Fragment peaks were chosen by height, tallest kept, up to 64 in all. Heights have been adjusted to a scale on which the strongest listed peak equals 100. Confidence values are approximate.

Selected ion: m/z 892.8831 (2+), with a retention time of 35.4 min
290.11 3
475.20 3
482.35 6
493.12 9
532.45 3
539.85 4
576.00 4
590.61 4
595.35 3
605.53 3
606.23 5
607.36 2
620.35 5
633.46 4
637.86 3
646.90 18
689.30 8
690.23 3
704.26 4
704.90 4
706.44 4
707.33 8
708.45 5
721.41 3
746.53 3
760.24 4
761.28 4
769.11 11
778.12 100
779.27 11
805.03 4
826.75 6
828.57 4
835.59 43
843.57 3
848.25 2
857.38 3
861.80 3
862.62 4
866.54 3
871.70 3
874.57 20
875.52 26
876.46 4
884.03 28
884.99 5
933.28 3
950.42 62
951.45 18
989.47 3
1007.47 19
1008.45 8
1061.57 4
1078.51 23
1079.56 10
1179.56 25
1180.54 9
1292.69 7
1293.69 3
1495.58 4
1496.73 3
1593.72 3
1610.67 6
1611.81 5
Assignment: N[+0.9840]DFDLTKGDGTSNEDR (highly likely)
Mods: deamidation on N1; Molecular formula: C71H109N21O33; Calculated monoisotopic mass: 1783.7497 Da; Matched intensity: 83%; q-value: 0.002; Stretches of unproven order: F3-D4, G8-D9, S12-E14
Peak assignments:
| m/z | ion |
|---|---|
| 290.11 | y2 |
| 475.20 | b4-H2O |
| 493.12 | b4 |
| 539.85 | y10++ |
| 606.23 | b5 |
| 607.36 | b5 isotope |
| 620.35 | y5 |
| 646.90 | y12++ |
| 689.30 | b6-H2O |
| 707.33 | b6 |
| 708.45 | b6 isotope |
| 721.41 | y6 |
| 761.28 | y7-NH3 |
| 769.11 | y14-H2O++ |
| 778.12 | y14++ |
| 835.59 | y15++ |
| 874.57 | b8-H2O |
| 875.52 | b8-NH3 or y8-H2O |
| 884.03 | precursor-H2O++ |
| 950.42 | y9 |
| 951.45 | y9 isotope |
| 989.47 | b9-H2O |
| 1007.47 | b9 |
| 1008.45 | b9 isotope |
| 1061.57 | y10-NH3 |
| 1078.51 | y10 |
| 1079.56 | y10 isotope |
| 1179.56 | y11 |
| 1180.54 | y11 isotope |
| 1292.69 | y12 |
| 1293.69 | y12 isotope |
| 1495.58 | b14 |
| 1496.73 | b14 isotope |
| 1593.72 | b15-NH3 |
| 1610.67 | b15 |
| 1611.81 | b15 isotope |

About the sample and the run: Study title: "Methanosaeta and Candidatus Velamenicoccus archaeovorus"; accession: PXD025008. Experimental condition: run type: fraction series; organism: Methanosaeta and Candidatus Velamenicoccus archaeovorus (enrichment culture); material: cells; medium: methanogenic medium with limonene as carbon source; fraction: gel slice 10. Proteolytic enzyme: trypsin. Which instrument and fragmentation? LTQ Orbitrap Velos and CID. The fragment scans are low resolution (about ±0.5 m/z).